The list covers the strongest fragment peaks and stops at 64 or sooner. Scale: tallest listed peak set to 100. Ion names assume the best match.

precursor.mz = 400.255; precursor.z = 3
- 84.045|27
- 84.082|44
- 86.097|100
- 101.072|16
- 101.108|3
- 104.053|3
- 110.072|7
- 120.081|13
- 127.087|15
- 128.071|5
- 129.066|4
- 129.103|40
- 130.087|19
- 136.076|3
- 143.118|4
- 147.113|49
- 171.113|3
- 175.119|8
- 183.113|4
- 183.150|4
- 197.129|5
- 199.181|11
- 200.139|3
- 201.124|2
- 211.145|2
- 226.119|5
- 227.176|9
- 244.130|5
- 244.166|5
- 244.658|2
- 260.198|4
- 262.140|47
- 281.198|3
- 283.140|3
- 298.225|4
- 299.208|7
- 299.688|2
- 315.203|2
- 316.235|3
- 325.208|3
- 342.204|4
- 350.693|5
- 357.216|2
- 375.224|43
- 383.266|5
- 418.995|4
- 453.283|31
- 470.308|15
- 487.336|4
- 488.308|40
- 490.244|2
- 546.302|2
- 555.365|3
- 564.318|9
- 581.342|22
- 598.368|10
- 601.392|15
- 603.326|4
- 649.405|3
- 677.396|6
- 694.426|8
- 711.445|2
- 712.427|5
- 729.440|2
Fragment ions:
147.113,y1
262.140,y2
375.224,y3
488.308,y4
244.658,y4²⁺
601.392,y5
200.139,b2
299.208,b3
470.308,b4
598.368,b5
299.688,b5²⁺
711.445,b6
129.103,y1-H2O
130.087,y1-NH3
244.130,y2-H2O
357.216,y3-H2O
712.427,y6-NH3
183.113,b2-NH3
281.198,b3-H2O
453.283,b4-NH3
581.342,b5-NH3
694.426,b6-NH3
101.108,a1
143.118,int(AV-CO)
171.113,int(AV)
199.181,int(LL-CO)
227.176,int(LL)
342.204,int(LLD)
84.045,immonium Q-NH3
84.082,immonium K-NH3
86.097,immonium L/I
101.072,immonium Q
Candidate: KAVK[Carbamyl]QLLLDK (very likely)
Mods: carbamylation on K4
Share of listed intensity explained: 80%
Measured neutral mass: 1197.743 Da
Residues the ladder does not order: K1-A2

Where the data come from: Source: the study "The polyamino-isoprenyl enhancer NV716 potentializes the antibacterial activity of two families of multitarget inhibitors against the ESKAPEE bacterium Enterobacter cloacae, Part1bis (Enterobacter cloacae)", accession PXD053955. Derived from Enterobacter cloacae. The sample was digested using trypsin. Acquisition was done on Q Exactive Plus. The peak lists were processed by MaxQuant, which moves fragments of known charge to their 1+ m/z.